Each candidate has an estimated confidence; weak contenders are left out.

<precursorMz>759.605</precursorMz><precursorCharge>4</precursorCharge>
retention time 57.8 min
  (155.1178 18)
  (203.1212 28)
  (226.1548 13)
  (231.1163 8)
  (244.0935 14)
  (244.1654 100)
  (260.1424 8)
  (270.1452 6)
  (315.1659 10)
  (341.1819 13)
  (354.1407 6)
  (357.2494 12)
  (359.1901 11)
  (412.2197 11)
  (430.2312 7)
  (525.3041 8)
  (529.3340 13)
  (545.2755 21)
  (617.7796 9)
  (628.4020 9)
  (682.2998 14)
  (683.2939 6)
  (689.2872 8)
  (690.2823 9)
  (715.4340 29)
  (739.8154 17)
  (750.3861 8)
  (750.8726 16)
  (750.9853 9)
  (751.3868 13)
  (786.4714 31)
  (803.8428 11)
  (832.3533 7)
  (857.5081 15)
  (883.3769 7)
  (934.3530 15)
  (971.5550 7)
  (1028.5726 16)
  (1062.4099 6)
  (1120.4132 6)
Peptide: VMKGEPPHAGDDEDQGTDQGNAASVTAIPK, probability 99%
Modified residues: none
Molecular formula: C125H199N37O49S
Calculated monoisotopic mass: 3034.3938 Da
Bonds covered: 16 of 29
Protein's organism: Ruegeria pomeroyi
Stretches of unproven order: V1-M2, K3-E5, P6-D12, T17-Q19, T26-A27, P29-K30
Annotated peaks: 244.1654: y2; 357.2494: y3; 529.3340: y5; 628.4020: y6; 715.4340: y7; 786.4714: y8; 857.5081: y9; 971.5550: y10; 1028.5726: y11; 231.1163: b2; 545.2755: b5; 617.7796: b12²⁺; 682.2998: b13²⁺; 739.8154: b14²⁺; 803.8428: b15²⁺; 832.3533: b16²⁺; 226.1548: y2-H2O; 203.1212: a2; 244.0935: internal-DQ; 260.1424: internal-MK; 315.1659: internal-KGE; 359.1901: internal-ASVT; 412.2197: internal-KGEP

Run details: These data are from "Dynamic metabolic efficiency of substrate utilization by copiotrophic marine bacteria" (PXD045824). The study's record names Alteromonas macleodii and Ruegeria pomeroyi DSS-3. The enzyme used for digestion was trypsin. These spectra were measured on Orbitrap Fusion.